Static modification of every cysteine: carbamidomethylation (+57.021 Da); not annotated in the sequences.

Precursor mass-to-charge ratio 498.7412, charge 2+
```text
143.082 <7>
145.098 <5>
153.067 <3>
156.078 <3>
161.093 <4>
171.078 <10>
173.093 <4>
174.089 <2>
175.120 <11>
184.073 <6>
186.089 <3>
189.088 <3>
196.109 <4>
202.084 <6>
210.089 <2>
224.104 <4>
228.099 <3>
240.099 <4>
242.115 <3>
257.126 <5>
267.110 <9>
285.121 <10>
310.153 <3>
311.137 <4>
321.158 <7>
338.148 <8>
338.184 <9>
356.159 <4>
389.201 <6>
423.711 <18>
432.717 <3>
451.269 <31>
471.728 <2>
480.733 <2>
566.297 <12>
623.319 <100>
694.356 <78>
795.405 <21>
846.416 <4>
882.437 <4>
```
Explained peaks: 175.120 -> y1, 338.184 -> y2, 451.269 -> y3, 566.297 -> y4, 623.319 -> y5, 694.356 -> y6, 795.405 -> y7, 882.437 -> y8, 202.084 -> b3, 321.158 -> y2-17, 389.201 -> y7-18^2+, 432.717 -> y8-18^2+, 184.073 -> b3-18, 285.121 -> b4-18, 356.159 -> b5-18, 174.089 -> a3, 145.098 -> internal-TA-28, 161.093 -> internal-ST-28, 171.078 -> internal-ST-18, 173.093 -> internal-TA, 189.088 -> internal-ST
Match: GGSTAGDIYR (0.99)
Modified residues: none | Elemental formula: C41H65N13O16 | Calculated monoisotopic mass: 995.4672 Da | Mass error: +0.6 ppm | Explained intensity: 79% | Backbone bonds with an ion: 8 of 9 | Observed mass: 995.468 Da

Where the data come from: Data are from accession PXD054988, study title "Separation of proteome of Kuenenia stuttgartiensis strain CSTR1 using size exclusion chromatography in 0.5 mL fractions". The biological material was derived from Candidatus Kuenenia stuttgartensis. Sample details: run type: fraction series; strain: CSTR1; material: cell extract; extract: size exclusion fraction F3 (0.5 mL); fraction: F3. The proteins underwent trypsin digestion. Recorded with HCD fragmentation (instrument: Orbitrap Fusion).